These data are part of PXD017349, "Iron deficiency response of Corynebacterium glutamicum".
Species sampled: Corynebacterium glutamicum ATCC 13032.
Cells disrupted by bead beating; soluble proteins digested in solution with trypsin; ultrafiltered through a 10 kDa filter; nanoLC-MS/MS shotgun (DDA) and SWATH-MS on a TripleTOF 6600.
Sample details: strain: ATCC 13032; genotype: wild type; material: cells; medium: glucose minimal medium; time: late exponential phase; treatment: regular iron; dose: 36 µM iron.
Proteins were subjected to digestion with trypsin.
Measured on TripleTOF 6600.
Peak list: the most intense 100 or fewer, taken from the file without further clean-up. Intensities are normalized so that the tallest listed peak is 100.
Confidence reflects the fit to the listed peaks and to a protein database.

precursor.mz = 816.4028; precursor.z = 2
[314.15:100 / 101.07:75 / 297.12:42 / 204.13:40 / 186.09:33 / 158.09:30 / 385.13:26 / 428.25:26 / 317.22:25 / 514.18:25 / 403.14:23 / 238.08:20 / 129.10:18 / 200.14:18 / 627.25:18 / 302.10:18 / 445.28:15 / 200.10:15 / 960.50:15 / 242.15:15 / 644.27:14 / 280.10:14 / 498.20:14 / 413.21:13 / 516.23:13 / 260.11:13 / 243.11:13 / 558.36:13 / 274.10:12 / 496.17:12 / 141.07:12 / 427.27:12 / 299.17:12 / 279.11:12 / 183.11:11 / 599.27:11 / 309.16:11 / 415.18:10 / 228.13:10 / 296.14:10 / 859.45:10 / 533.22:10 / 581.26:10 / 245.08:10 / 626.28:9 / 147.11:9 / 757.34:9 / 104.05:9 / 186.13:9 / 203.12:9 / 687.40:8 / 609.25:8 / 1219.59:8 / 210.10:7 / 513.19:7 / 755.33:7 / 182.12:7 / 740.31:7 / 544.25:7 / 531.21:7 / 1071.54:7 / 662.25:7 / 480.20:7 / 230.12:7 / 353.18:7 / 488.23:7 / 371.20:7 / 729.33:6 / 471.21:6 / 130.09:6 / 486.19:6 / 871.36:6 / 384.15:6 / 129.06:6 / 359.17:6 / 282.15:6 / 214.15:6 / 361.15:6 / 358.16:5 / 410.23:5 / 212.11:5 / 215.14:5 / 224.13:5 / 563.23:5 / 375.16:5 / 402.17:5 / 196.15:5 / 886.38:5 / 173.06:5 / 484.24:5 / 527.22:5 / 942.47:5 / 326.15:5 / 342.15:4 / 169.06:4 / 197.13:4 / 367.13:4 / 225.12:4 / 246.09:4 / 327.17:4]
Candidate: NAQVMQTGDEIQIGK, 99%
Modified residues: none
Formula: C67H114N20O25S
Monoisotopic mass: 1630.7985 Da
Error: -4.5 ppm
Share of listed intensity explained: 50%
Species: Corynebacterium glutamicum
Measured neutral mass: 1630.791 Da
Marked peaks: [(147.11, "y1 +K"), (204.13, "y2 +G"), (317.22, "y3 +I"), (445.28, "y4 +Q"), (558.36, "y5 +I"), (687.40, "y6 +E"), (859.45, "y8 +GD"), (960.50, "y9 +T"), (1219.59, "y11 +MQ"), (186.09, "b2 +NA"), (314.15, "b3 +Q"), (413.21, "b4 +V"), (544.25, "b5 +M"), (129.10, "y1-H2O"), (130.09, "y1-NH3"), (427.27, "y4-H2O"), (428.25, "y4-NH3"), (1071.54, "y10-NH3"), (169.06, "b2-NH3"), (296.14, "b3-H2O"), (297.12, "b3-NH3"), (527.22, "b5-NH3"), (158.09, "a2"), (274.10, "TGD internal"), (299.17, "AQV internal"), (302.10, "GDE internal"), (361.15, "MQT internal"), (403.14, "TGDE internal"), (101.07, "Q immonium"), (104.05, "M immonium")]